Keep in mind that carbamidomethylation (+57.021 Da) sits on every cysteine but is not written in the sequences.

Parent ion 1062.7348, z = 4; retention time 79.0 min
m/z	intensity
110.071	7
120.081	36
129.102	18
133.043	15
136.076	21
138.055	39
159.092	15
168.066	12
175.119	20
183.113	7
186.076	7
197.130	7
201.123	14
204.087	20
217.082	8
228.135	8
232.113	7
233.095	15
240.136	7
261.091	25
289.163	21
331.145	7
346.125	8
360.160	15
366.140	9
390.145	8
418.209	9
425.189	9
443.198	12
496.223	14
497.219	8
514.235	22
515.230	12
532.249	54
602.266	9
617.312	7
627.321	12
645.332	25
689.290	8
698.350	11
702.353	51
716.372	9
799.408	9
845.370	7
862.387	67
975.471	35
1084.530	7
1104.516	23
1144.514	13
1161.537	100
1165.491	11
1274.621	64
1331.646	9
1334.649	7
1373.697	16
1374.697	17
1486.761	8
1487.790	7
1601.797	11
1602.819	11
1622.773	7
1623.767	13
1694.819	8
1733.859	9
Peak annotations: y1 +R at 175.12; y2 +N at 289.16; y3 +E at 418.21; y6 +GIN at 702.35; y7 +C at 862.39; y8 +L at 975.47; y9 +E at 1104.52; y10 +G at 1161.54; y11 +L at 1274.62; y12 +V at 1373.70; y13 +L at 1486.76; y14 +D at 1601.80; b2 +EM at 261.09; b3 +V at 360.16; b5 +TA at 532.25; b6 +L at 645.33; b7 +A at 716.37; y4-NH3 at 515.23; y7-NH3 at 845.37; y10-NH3 at 1144.51; b4-H2O at 443.20; b5-H2O at 514.24; b6-H2O at 627.32; b7-H2O at 698.35; b8-H2O at 799.41; a2 at 233.10; int. VT-H2O at 183.11; int. VT at 201.12; int. SE at 217.08; int. NL at 228.14; int. ACV at 331.15; int. SEE at 346.13; Imm-F at 120.08; Imm-C(cam) at 133.04; y12 M+1 at 1374.70
Interpretation: EMVTALATCCTLSEEFACVDNLMDLVLGELCGINENR
How sure: probable
Modified residues: only the fixed ones | Matched intensity: 71% | Bonds covered: 17 of 36 | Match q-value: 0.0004 | Protein: Afamin isoform X1 (AFM, A0A6J2DHZ3) | Measured neutral mass: 4246.910 Da

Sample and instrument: Sample origin: Zalophus californianus. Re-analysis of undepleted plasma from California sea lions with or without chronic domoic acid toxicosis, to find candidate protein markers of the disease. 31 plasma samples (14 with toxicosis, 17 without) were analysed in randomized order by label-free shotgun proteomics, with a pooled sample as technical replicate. Experimental condition: material: plasma, undepleted. The peptides come from proteins digested with trypsin. The experiment used Orbitrap Fusion Lumos as its mass spectrometer.